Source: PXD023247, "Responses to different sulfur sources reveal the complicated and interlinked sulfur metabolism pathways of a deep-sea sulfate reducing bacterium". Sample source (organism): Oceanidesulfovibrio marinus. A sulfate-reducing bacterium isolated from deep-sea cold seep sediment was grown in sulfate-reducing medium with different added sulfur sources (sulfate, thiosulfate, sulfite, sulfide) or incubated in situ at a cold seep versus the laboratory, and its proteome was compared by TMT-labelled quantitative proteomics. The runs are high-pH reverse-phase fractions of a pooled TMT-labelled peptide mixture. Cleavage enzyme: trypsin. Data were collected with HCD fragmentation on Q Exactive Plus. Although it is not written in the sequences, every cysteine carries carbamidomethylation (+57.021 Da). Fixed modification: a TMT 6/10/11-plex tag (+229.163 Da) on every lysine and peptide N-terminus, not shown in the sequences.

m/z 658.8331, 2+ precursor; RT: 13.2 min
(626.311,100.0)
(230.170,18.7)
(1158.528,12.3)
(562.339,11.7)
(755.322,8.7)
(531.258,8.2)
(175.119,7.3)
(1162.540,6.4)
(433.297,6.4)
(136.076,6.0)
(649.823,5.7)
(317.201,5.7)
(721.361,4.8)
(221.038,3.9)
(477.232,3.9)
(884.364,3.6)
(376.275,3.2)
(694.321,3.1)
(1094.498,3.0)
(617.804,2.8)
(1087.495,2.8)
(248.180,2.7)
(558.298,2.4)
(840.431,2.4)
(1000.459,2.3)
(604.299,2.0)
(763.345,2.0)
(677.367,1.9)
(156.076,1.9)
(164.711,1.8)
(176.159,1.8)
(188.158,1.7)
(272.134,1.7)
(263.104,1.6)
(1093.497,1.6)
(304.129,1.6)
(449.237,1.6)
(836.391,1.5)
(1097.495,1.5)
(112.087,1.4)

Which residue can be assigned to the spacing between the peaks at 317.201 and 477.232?
The residue matching the gap of 160.031 is cysteine (C) with carbamidomethylation, residue mass 160.031.

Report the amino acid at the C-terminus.
It is lysine (K).

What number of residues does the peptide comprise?
A total of 7 residues.

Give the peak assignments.
m/z 136.076: imm Y
m/z 230.170: intact tag
m/z 317.201: b1
m/z 376.275: y1
m/z 433.297: y2
m/z 449.237: a2
m/z 477.232: b2
m/z 562.339: y3
m/z 649.823: parent-H2O²⁺
m/z 677.367: y4
m/z 755.322: b4
m/z 840.431: y5
m/z 884.364: b5
m/z 1000.459: y6

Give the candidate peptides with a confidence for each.
SCYDEGK
Chance of being right: 0.99

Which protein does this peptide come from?
UDP-glucuronate decarboxylase (DQK91_06120, A0A6P1ZI53), residues 145 to 151.

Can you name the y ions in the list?
y1, y2, y3, y4, y5 and y6.

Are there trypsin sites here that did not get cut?
No missed cleavages.

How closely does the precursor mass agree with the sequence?
The theoretical m/z is 658.8315, which gives an error of +2.5 ppm.